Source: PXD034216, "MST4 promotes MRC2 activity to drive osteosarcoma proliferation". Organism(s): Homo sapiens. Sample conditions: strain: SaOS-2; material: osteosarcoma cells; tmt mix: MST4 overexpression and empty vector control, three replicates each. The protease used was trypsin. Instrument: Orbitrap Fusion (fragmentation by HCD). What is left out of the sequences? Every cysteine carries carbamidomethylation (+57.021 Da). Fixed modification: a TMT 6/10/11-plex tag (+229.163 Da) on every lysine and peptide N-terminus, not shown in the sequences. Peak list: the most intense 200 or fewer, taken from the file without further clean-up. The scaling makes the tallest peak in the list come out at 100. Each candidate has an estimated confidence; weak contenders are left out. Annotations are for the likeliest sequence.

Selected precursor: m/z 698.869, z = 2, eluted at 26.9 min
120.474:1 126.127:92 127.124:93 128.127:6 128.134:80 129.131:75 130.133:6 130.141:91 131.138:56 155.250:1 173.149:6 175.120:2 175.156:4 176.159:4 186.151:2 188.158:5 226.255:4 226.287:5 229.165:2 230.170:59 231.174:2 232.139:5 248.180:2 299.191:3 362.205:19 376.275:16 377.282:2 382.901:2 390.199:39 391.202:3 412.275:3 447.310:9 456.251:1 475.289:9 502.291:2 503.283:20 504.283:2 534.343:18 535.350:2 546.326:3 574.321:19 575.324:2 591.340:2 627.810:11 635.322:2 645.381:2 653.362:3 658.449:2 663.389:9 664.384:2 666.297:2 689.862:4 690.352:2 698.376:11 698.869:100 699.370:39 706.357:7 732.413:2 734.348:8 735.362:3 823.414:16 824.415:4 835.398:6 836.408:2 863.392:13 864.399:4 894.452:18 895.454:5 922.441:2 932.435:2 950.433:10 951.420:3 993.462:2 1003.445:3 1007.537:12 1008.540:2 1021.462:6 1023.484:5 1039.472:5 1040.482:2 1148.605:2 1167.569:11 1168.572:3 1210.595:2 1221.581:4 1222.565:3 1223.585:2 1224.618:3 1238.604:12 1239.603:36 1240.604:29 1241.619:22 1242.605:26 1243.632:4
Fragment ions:
126.127: tag reporter
127.124: tag reporter
128.127: tag reporter
128.134: tag reporter
129.131: tag reporter
130.133: tag reporter
130.141: tag reporter
131.138: tag reporter
230.170: intact tag
231.174: intact tag M+1
362.205: a1
376.275: y1
377.282: y1 M+1
390.199: b1
391.202: b1 M+1
447.310: y2
475.289: a2
503.283: b2
504.283: b2 M+1
534.343: y3
535.350: y3 M+1
546.326: a3
574.321: b3
575.324: b3 M+1
645.381: y4-H2O
663.389: y4
689.862: precursor-H2O 2+
690.352: precursor-NH3 2+
698.869: precursor 2+
699.370: precursor 2+ M+1
706.357: a4
734.348: b4
823.414: y5
824.415: y5 M+1
835.398: a5
836.408: a5 M+1
863.392: b5
864.399: b5 M+1
894.452: y6
895.454: y6 M+1
993.462: a7
1003.445: b7-H2O
1007.537: y7
1008.540: y7 M+1
1021.462: b7
Rank 1: CLACESAK - high
Modified residues: only the fixed ones
Formula: C52[13C]8H103N13[15N]2O18S2
Monoisotopic mass: 1395.7256 Da
Matched intensity: 78%
Species: Homo sapiens
Measured neutral mass: 1395.723 Da
Order taken from the database: none